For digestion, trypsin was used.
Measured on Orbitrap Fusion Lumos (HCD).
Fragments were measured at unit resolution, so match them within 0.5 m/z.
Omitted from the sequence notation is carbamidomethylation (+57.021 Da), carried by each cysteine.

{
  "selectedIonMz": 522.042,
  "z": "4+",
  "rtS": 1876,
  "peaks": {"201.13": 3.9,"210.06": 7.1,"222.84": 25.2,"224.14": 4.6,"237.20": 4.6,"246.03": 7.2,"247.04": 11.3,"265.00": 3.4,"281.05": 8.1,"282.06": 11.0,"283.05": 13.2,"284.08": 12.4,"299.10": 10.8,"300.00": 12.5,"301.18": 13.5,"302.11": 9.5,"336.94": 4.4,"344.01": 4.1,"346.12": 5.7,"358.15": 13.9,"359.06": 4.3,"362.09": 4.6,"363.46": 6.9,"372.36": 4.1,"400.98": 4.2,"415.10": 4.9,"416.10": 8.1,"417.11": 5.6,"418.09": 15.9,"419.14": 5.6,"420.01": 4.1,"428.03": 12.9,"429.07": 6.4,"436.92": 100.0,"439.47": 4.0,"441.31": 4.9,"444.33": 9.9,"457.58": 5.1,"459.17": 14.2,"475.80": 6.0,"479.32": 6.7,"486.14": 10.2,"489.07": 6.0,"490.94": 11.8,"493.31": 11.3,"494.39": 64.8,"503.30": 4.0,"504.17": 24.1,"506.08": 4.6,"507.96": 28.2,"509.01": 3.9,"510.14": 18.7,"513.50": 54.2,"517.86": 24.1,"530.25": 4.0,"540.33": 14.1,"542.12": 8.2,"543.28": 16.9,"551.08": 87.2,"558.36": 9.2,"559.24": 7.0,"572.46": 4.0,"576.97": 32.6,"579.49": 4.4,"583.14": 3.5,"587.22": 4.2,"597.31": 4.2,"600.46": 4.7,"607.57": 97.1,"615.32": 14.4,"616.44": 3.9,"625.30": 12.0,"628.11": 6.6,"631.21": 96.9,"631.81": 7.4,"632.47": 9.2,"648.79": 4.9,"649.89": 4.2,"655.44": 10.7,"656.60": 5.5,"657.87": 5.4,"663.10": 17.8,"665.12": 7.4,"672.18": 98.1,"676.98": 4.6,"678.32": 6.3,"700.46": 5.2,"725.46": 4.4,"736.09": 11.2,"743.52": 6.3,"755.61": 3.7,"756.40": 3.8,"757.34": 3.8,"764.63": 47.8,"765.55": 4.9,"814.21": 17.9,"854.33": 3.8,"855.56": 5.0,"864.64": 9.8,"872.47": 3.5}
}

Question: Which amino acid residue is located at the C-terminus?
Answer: Arginine [R].

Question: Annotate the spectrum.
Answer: 444.33 y3 +RIR; 222.84 y3^2; 494.39 y8^2; 551.08 y9^2 +I; 736.09 y12^2 +KEL; 764.63 y13^2 +G; 814.21 y14^2 +V; 543.28 y14^3; 864.64 y15^2 +T; 576.97 y15^3; 631.21 y16^3 +Y; 358.15 b3 +GHY; 459.17 b4 +T; 558.36 b5 +V; 615.32 b6 +G; 493.31 b9^2 +KEL; 655.44 y5-NH3; 540.33 b5-H2O; 436.92 b8^2 or y7^2; 607.57 y10^2 or b11^2; 672.18 y11^2 or y5; 517.86 precursor-H2O^4; 359.06 b3 iso1; 616.44 b6 iso1; 656.60 y5-NH3 iso1

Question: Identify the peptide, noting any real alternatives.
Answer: GHYTVGKELIDTVLDRIR
How sure: 99%